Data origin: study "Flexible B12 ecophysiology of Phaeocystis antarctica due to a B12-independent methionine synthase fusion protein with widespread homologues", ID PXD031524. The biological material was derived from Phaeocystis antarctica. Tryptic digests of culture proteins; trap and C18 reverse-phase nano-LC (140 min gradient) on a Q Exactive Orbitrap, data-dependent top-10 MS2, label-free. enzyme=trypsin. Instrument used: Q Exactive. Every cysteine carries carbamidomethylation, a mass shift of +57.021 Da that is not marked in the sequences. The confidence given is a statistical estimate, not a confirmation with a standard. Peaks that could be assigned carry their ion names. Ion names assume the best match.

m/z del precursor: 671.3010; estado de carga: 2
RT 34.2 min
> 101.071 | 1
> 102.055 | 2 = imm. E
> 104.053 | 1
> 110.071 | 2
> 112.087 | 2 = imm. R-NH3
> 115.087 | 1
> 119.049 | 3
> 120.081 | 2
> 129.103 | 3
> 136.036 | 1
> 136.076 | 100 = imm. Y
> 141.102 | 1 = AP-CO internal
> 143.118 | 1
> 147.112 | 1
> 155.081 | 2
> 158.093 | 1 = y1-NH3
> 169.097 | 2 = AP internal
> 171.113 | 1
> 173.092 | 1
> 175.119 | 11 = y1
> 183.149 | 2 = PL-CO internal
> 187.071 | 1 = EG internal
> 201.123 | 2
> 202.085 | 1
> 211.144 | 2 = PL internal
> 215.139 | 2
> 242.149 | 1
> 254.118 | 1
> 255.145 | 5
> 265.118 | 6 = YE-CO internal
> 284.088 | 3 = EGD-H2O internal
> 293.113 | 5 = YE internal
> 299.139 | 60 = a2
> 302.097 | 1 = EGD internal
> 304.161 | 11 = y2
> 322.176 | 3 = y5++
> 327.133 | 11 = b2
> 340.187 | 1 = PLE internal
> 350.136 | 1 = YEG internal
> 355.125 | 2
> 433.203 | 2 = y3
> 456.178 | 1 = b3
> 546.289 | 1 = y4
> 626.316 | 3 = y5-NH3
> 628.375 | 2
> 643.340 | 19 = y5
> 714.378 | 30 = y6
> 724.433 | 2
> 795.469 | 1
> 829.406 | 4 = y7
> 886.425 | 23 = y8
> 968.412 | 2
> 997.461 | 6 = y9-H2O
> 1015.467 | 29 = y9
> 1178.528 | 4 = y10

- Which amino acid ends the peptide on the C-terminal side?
  That is arginine (R).

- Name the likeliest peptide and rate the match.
  YYEGDAPLEER
Match probability: 99%
Alternatives: none